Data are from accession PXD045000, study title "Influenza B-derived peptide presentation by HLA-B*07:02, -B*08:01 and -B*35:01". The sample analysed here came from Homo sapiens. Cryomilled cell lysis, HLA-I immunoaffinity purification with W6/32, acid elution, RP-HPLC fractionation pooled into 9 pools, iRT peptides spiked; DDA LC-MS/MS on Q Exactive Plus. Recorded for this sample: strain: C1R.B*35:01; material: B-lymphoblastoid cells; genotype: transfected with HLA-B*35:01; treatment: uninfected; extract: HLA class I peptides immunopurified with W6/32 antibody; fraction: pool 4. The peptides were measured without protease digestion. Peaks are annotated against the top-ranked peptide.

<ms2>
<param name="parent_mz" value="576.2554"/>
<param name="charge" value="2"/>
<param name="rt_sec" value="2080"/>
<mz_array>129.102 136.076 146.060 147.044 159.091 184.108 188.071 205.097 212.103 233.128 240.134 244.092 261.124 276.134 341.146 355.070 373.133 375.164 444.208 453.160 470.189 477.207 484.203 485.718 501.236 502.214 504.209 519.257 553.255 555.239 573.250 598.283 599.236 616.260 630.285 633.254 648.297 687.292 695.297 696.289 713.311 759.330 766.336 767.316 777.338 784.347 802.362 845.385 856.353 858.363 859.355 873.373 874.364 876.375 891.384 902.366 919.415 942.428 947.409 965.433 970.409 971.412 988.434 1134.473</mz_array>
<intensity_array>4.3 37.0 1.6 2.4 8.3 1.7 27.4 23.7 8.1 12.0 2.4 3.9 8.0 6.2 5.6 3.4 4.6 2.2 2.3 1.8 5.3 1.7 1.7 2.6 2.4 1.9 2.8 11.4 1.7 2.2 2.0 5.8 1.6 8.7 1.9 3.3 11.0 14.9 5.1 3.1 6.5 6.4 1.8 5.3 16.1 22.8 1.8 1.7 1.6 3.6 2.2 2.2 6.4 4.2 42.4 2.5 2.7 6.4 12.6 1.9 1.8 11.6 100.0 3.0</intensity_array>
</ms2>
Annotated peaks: immonium Y 136.076, immonium W 159.091, internal-PN-CO 184.108, y1 205.097, internal-PN 212.103, a2 233.128, internal-NE 244.092, b2 261.124, y2 276.134, internal-PNE 341.146, internal-NEE 373.133, b3 375.164, internal-EKDA 444.208, internal-PNEE 470.189, y8-H2O++ 485.718, internal-EEKD 502.214, b4 504.209, y4 519.257, internal-PNEEK 598.283, y5-H2O 630.285, b5 633.254, y5 648.297, internal-PNEEKD 713.311, y6-H2O 759.330, y6 777.338, b7-H2O 858.363, b7-NH3 859.355, y7-H2O 873.373, y7-NH3 874.364, b7 876.375, y7 891.384, a8 919.415, b8 947.409, y8-NH3 971.412, y8 988.434
Candidate peptides: {"YPNEEKDAW": "99%"}
Modified residues: none | Molecular formula: C52H70N12O18 | Monoisotopic mass: 1150.4931 Da | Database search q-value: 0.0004 | Protein's organism: Homo sapiens | Observed mass: 1150.496 Da | Residues the ladder does not order: K6-D7